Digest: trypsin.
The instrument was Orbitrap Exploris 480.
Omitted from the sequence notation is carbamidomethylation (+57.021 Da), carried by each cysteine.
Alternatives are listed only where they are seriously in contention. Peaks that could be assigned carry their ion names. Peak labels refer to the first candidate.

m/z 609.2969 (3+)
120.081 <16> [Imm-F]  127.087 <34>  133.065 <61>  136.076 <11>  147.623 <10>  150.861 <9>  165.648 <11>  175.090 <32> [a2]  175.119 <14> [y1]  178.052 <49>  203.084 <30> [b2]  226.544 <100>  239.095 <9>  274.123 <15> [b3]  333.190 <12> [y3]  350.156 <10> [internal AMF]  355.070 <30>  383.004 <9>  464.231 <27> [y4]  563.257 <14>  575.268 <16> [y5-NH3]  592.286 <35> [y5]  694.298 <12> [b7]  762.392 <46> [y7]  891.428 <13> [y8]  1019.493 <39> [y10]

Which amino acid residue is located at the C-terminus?
Arginine, i.e. R.

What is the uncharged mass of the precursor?
Taking the proton mass 1.00728 off the m/z and then multiplying by 3 gives 1824.869 Da.

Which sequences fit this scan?
AMAAMFALGAEGIQMGTR (99%)